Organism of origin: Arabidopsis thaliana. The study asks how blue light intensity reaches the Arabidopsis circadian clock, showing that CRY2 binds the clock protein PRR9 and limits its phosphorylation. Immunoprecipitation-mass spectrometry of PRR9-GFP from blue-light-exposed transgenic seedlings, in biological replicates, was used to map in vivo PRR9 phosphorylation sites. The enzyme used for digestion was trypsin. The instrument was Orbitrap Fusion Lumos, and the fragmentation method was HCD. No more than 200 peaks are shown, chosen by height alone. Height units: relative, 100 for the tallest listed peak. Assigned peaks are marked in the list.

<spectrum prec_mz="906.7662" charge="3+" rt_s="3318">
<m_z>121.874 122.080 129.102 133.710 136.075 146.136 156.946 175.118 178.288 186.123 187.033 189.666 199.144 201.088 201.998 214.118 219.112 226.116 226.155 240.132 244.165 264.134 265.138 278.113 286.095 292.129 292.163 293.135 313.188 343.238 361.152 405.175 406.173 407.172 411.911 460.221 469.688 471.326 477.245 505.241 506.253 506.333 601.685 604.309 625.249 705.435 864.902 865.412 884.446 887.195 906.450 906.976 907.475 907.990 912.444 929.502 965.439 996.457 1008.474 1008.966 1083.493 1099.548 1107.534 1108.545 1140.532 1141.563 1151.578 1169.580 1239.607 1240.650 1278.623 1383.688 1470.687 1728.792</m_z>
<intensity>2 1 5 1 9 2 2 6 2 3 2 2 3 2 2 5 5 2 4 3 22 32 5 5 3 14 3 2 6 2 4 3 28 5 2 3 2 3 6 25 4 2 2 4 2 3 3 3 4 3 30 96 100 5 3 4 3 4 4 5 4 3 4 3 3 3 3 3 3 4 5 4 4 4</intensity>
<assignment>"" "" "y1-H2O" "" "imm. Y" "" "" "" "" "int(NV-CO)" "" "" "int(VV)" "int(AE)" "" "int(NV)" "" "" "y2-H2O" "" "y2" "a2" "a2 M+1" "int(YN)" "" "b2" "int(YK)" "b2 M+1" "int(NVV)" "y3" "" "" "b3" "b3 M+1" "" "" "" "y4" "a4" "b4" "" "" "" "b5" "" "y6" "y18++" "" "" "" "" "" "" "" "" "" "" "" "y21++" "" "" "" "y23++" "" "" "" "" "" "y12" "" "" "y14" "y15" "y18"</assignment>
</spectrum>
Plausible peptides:
1) [Carbamidomethyl]-AYNVVVSAEGSNSGSGSSSSEAYKVPK (leaning)